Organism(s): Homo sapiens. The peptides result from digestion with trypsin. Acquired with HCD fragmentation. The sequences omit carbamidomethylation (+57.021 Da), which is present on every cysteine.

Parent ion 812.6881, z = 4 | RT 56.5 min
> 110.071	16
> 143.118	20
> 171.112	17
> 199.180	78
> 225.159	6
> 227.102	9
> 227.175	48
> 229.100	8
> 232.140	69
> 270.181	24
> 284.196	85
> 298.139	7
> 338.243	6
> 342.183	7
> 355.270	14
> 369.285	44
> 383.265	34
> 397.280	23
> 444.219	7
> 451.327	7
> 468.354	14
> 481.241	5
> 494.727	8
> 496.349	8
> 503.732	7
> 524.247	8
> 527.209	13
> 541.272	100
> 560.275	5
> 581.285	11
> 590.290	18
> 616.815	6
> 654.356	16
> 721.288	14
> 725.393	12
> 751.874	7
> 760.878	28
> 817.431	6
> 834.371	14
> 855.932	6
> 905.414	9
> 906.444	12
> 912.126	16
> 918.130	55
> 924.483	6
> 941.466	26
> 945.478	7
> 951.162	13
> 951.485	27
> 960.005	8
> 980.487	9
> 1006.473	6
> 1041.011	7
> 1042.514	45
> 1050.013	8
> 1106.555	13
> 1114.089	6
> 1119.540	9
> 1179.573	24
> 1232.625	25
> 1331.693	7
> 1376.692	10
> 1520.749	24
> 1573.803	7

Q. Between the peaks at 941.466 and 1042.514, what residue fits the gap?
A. The peaks are 101.048 apart, matching threonine (T) with residue mass 101.048.

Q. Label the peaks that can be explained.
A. 232.140 -> y2 | 444.219 -> y4 | 541.272 -> y5 | 654.356 -> y6 | 725.393 -> y7 | 941.466 -> y9 | 1042.514 -> y10 | 1179.573 -> y11 | 590.290 -> y11²⁺ | 1520.749 -> y14 | 760.878 -> y14²⁺ | 924.483 -> y17²⁺ | 960.005 -> y18²⁺ | 1376.692 -> y26²⁺ | 918.130 -> y26³⁺ | 227.175 -> b2 | 284.196 -> b3 | 397.280 -> b4 | 496.349 -> b5 | 524.247 -> y5-NH3 | 581.285 -> y11-H2O²⁺ | 751.874 -> y14-H2O²⁺ | 951.485 -> y18-NH3²⁺ | 199.180 -> a2 | 369.285 -> a4 | 468.354 -> a5 | 143.118 -> internal LG-CO | 171.112 -> internal LG | 227.102 -> internal PE | 229.100 -> internal PM | 270.181 -> internal GIV | 298.139 -> internal PEA | 342.183 -> internal LPM | 383.265 -> internal LGIV | 481.241 -> internal LHTE | 527.209 -> internal PEAND | 110.071 -> H immonium

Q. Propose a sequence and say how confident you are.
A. LLGIVPEANDGHLATLLPMLHTESALPPDGR
P(correct): 99%
Competing matches: none

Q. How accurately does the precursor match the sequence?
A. Since the calculated m/z is 812.6840, the error works out to +5.0 ppm.

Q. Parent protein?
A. Ectonucleotide pyrophosphatase/phosphodiesterase family member 7 (ENPP7, Q6UWV6), residues 394 to 424.